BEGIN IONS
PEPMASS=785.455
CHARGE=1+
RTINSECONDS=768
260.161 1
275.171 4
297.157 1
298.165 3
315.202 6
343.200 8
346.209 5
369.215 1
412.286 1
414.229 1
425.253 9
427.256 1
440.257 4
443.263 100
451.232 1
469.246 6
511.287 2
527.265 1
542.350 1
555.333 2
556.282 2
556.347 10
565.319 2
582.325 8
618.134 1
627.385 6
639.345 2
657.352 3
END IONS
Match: SAAIPAAGK (99%)
Formula: C34H60N10O11
Calculated mass: 784.4443 Da
Intensity explained: 81%
Bonds covered: 7 of 8
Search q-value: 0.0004
Source protein: Specifically androgen-regulated gene protein (SARG, Q9BW04)
Organism: Homo sapiens
Measured neutral mass: 784.448 Da
Fragment annotation: 275.17: y3, 346.21: y4, 443.26: y5, 556.35: y6, 627.39: y7, 343.20: b4, 440.26: b5, 511.29: b6, 582.33: b7, 639.35: b8, 315.20: a4, 297.16: PAAG internal

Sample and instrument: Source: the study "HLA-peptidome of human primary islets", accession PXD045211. This one is from Homo sapiens. Sample conditions: material: pancreatic islets; clinical group: non-diabetic donor; treatment: none (untreated); extract: HLA class I-bound peptides (W6/32 immunoprecipitation). The experiment did not involve protease digestion of the sample. What were the spectra measured on? timsTOF SCP.